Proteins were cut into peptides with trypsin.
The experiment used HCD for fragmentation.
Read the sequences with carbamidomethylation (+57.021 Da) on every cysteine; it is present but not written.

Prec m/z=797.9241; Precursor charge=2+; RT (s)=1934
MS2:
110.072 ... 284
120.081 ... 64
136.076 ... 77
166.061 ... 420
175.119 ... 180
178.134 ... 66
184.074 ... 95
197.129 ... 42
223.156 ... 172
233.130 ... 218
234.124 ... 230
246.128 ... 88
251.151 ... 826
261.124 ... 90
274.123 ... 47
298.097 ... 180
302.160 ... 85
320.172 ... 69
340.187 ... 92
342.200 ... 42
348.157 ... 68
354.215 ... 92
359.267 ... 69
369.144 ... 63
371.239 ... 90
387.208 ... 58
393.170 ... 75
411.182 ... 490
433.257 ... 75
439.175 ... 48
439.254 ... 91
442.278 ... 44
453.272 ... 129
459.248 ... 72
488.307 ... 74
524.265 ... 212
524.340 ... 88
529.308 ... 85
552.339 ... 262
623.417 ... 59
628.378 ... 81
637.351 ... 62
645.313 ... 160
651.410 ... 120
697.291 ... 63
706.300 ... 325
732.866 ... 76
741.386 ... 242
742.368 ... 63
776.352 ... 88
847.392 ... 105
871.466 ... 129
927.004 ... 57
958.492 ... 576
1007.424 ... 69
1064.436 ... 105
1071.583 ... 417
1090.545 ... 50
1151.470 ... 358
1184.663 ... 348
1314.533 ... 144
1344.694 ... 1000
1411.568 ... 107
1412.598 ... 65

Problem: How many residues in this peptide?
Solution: 14 residues in total.

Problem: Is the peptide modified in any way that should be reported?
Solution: No.

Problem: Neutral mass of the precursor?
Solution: Using (m/z − 1.00728) × 2, the mass is 1593.834 Da.

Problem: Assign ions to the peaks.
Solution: 175.119 y1 +R, 371.239 y3 +PV, 442.278 y4 +A, 529.308 y5 +S, 628.378 y6 +V, 871.466 y8 +NE, 958.492 y9 +S, 1071.583 y10 +I, 1184.663 y11 +L, 1344.694 y12 +C, 741.386 y13++ +H, 251.151 b2 +IH, 411.182 b3 +C, 524.265 b4 +L, 637.351 b5 +I, 354.215 y3-NH3, 732.866 y13-NH3++, 393.170 b3-H2O, 223.156 a2, 197.129 PV internal, 246.128 CL-CO internal, 274.123 CL internal, 298.097 HC internal, 387.208 CLI internal, 110.072 Imm-H

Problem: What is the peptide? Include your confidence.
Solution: IHCLISNEVSAPVR 0.99

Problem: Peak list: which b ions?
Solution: b2, b3, b4 and b5.

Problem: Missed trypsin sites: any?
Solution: No missed sites.